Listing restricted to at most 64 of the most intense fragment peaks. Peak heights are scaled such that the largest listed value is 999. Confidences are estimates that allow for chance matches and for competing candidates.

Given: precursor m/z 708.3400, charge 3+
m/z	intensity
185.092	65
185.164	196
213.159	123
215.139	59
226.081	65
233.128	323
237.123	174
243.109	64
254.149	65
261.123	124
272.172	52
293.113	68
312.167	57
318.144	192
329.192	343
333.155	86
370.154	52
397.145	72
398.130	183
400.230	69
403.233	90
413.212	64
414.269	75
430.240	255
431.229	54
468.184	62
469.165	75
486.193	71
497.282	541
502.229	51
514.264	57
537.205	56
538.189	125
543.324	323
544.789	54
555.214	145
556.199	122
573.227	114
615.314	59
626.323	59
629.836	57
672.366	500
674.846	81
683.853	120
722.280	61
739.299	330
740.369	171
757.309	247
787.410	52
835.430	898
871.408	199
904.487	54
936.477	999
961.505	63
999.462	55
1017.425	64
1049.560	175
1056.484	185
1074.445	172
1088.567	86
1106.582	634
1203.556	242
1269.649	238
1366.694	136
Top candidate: QNGDASPSPYGLTYEITGPR
Est. probability: 99%
Modifications: none
Calculated mass: 2121.9967 Da
Cleavages seen: 14 of 19
From protein: NADPH--cytochrome P450 reductase (cprA, G0S5R5)
Protein positions: 611-630
Neutral mass: 2121.998 Da
Identified fragments:
  185.092 int(SP)
  215.139 int(LT)
  226.081 b2-NH3
  233.128 int(PY-CO)
  243.109 b2
  261.123 int(PY)
  272.172 y2
  293.113 int(YE)
  312.167 y3-NH3
  318.144 int(PYG)
  329.192 y3
  397.145 b4-H2O
  398.130 b4-NH3
  413.212 y4-NH3
  430.240 y4
  431.229 int(PYGL)
  468.184 b5-H2O
  469.165 b5-NH3
  486.193 b5
  502.229 int(PSPYG)
  543.324 y5
  544.789 y10-H2O(2+)
  555.214 b6-H2O
  556.199 b6-NH3
  573.227 b6
  615.314 int(PSPYGL)
  626.323 y11-H2O(2+)
  672.366 y6
  674.846 y12-H2O(2+)
  683.853 y12(2+)
  739.299 b8-H2O
  757.309 b8
  835.430 y7
  936.477 y8
  1017.425 b10
  1049.560 y9
  1074.445 b11
  1088.567 y10-H2O
  1106.582 y10
  1269.649 y11
  1366.694 y12

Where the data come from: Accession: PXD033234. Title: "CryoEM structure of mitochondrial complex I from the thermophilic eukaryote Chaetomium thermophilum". The analysed material came from Thermochaetoides thermophila. Recorded for this sample: material: purified mitochondrial complex I. Digested with trypsin. Note that the data were acquired on Orbitrap Fusion Lumos with HCD fragmentation.